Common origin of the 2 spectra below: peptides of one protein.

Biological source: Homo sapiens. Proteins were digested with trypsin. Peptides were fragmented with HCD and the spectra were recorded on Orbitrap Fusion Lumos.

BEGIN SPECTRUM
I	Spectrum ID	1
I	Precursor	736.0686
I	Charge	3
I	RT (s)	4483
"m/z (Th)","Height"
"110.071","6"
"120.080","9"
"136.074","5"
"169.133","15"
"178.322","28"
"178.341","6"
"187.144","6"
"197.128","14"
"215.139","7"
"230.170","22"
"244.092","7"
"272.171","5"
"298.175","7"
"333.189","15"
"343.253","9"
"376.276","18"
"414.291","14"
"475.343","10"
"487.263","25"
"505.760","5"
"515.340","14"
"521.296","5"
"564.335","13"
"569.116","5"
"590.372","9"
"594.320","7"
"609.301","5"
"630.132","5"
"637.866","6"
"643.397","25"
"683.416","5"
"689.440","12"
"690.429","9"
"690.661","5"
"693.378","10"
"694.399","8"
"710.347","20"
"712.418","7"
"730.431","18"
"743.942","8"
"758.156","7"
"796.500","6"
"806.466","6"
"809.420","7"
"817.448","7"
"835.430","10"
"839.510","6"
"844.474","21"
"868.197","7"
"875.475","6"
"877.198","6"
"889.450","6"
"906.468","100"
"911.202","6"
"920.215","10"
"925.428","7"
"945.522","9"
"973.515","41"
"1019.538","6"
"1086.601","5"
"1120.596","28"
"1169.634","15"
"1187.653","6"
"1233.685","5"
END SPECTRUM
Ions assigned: y3 +SRA 333.189 | y5 +FE 609.301 | y6 +T 710.347 | y7 +V 809.420 | y8 +P 906.468 | y10 +TI 1120.596 | y11 +I 1233.685 | b1 +[+229.1629]-L 343.253 | b2 +A 414.291 | b3 +T 515.340 | b4 +Q 643.397 | b5 +S 730.431 | b6 +N 844.474 | b7 +E 973.515 | b8 +I 1086.601 | b9 +T 1187.653 | y8-NH3 889.450 | b5-H2O 712.418 | b9-H2O 1169.634 | a7 945.522 | int. PV-CO 169.133 | int. IT-CO 187.144 | int. PV 197.128 | int. IT 215.139 | int. NE 244.092 | int. PVT 298.175 | F immonium 120.080 | cleaved tag 230.170
Likeliest peptide: [+229.1629]-LATQSNEITIPVTFESRA, 0.99

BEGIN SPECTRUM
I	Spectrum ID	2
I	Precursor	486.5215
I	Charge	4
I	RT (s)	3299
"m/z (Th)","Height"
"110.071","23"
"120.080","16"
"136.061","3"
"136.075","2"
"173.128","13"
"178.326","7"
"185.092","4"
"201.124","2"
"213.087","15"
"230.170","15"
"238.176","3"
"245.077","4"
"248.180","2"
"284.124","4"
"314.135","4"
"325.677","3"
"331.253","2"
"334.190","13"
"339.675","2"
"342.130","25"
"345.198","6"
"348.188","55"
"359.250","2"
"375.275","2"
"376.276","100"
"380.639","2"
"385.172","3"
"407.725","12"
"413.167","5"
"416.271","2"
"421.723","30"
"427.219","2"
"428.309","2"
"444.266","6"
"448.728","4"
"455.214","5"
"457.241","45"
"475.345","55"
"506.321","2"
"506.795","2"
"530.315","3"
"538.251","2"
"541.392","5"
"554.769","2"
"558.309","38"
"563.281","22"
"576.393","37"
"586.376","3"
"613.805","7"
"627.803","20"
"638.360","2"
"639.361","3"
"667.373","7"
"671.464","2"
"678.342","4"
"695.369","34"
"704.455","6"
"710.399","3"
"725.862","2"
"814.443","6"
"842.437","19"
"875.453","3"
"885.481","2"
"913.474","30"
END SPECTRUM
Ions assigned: y1 +K[+229.1629] 376.276 | y2 +V 475.345 | y2 2+ 238.176 | y3 +T 576.393 | b1 +[+229.1629]-D 345.198 | b2 +V 444.266 | b3 +N 558.309 | b4 +H 695.369 | b4 2+ 348.188 | b5 +F 842.437 | b5 2+ 421.723 | b6 +A 913.474 | b6 2+ 457.241 | b8 2+ +PD 563.281 | b9 2+ +E 627.803 | y1-NH3 359.250 | y4-H2O 671.464 | y7-H2O 2+ 506.795 | b4-NH3 678.342 | b4-NH3 2+ 339.675 | b6-NH3 2+ 448.728 | b8-NH3 2+ 554.769 | b11-H2O 2+ 725.862 | a2 416.271 | a3 530.315 | a4 667.373 | a5 814.443 | a6 885.481 | int. TV-CO 173.128 | int. PD-CO 185.092 | int. TV 201.124 | int. PD 213.087 | int. DE 245.077 | int. APD 284.124 | int. PDE 342.130 | int. APDE 413.167 | int. PDEL 455.214 | H immonium 110.071 | F immonium 120.080 | cleaved tag 230.170
Likeliest peptide: [+229.1629]-DVNHFAPDELTVK[+229.1629], 0.99

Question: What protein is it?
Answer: Heat shock protein beta-1 (HSPB1, P04792).

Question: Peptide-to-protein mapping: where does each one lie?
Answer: DVNHFAPDELTVK (100-112), LATQSNEITIPVTFESRA (172-189).

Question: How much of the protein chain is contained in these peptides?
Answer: covered=31; length=205 residues; coverage=15%